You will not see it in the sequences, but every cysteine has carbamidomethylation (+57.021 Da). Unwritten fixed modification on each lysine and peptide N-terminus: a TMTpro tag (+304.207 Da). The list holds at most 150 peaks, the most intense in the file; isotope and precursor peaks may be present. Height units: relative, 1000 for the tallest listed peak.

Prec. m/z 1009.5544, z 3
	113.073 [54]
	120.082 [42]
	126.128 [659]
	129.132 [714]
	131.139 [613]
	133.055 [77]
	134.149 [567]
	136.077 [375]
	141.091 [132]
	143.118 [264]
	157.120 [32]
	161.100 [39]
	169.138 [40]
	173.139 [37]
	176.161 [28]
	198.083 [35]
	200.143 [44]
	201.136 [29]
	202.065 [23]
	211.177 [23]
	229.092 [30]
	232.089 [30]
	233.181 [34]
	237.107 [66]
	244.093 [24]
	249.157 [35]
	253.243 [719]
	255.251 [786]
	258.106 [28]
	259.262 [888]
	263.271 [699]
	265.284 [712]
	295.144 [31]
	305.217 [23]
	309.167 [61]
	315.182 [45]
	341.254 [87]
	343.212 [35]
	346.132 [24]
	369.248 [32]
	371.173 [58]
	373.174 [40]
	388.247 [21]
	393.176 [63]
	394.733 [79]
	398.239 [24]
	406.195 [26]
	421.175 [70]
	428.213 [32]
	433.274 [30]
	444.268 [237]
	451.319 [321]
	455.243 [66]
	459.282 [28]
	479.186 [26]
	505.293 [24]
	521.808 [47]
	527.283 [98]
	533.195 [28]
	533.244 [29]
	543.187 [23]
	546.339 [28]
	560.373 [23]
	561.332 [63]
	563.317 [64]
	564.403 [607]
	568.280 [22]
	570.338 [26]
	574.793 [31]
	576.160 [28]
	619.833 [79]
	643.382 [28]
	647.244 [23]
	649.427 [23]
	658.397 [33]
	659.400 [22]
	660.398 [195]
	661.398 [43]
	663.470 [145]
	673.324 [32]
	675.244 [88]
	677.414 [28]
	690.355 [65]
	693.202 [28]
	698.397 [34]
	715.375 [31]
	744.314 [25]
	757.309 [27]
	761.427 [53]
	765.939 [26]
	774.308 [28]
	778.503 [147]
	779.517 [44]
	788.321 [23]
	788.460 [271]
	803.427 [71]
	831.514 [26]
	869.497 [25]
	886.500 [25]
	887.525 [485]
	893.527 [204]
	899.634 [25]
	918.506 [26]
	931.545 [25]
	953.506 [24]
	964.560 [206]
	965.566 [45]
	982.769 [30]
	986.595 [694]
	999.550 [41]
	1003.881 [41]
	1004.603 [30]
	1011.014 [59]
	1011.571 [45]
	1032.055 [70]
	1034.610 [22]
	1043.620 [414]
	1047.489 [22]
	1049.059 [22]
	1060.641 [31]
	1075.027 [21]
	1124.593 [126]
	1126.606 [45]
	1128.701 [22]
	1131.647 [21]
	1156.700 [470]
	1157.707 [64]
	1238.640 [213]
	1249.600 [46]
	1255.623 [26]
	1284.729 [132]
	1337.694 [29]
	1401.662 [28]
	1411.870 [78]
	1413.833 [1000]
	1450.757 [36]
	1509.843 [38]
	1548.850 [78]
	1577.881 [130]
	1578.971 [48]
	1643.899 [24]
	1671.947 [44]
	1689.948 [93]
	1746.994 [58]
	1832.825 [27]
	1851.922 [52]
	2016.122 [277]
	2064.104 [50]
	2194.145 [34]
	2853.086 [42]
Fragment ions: 126.128 [reporter]; 129.132 [reporter]; 131.139 [reporter]; 134.149 [reporter]; 136.077 [imm. Y]; 369.248 [internal-VVGL]; 398.239 [internal-VGLQ]; 406.195 [internal-EYL]; 428.213 [internal-GLQE]; 433.274 [b1]; 451.319 [y1]; 561.332 [b2]; 564.403 [y2]; 643.382 [b3-NH3]; 660.398 [b3]; 661.398 [b3 iso1]; 663.470 [y3]; 778.503 [y4]; 788.460 [b4]; 887.525 [b5]; 893.527 [y5]; 964.560 [y6]; 965.566 [y6 iso1]; 986.595 [b6]; 1003.881 [precursor-NH3 3+]; 1043.620 [b7]; 1124.593 [y7]; 1128.701 [a8]; 1156.700 [b8]; 1157.707 [b8 iso1]; 1238.640 [y8]; 1337.694 [y9]; 1671.947 [b12-H2O]; 1689.948 [b12]
Hits:
#1 QQVQVVGLQEYLVNCADDVIK, probability 99%
Mods: only the fixed ones; Molecular formula: C121[13C]14H222N30[15N]4O41S; Precursor error: +0.3 ppm; Backbone bonds with an ion: 17 of 20; Source protein: Kinesin-like protein KIF2C (KIF2C, P70096); Location: 421-441; Observed mass: 3025.641 Da

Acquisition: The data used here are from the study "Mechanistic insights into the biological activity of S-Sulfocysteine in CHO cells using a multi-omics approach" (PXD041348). Sample origin: Cricetulus griseus. The protease here was trypsin. Measured on timsTOF Pro.